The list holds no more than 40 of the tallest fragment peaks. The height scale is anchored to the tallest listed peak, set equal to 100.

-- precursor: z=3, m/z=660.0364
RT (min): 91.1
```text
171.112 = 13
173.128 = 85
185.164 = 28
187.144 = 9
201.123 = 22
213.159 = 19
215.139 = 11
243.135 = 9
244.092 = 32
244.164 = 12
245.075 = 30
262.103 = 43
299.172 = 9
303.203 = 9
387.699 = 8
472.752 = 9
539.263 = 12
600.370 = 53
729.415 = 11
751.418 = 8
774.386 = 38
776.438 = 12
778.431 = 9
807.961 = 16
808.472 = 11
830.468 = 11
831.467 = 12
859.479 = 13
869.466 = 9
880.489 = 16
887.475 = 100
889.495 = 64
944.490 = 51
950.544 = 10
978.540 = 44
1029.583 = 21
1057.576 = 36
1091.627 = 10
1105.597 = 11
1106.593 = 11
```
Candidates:
1. SLYIRPTFIGTEPSLGVK (prob. 99%)
Modifications: none | Calculated monoisotopic mass: 1977.0935 Da | Mass error: -3.1 ppm | Taxon: Cricetulus griseus | Precursor neutral mass: 1977.087 Da | Cleavage: one end was not made by the enzyme | Order not fixed by the main ion series: S1-L2, R5-T7, P13-L15, G16-K18
Labelled peaks: 171.112 (internal IG), 173.128 (a2), 201.123 (b2), 303.203 (y3), 600.370 (y6), 729.415 (y7), 751.418 (y14^2), 807.961 (y15^2), 830.468 (y8), 831.467 (b7), 869.466 (y9-H2O), 880.489 (y16-H2O^2), 887.475 (y9), 889.495 (y16^2), 950.544 (a8), 978.540 (b8), 1091.627 (b9)

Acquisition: In terms of species, the sample is from Cricetulus griseus. Recorded for this sample: strain: CHO-K1 (monoclonal antibody producing); material: cells; medium: SFM-II; treatment: temperature shift to 31 °C. The digestion used trypsin. Instrument = Orbitrap Eclipse; fragmentation = HCD.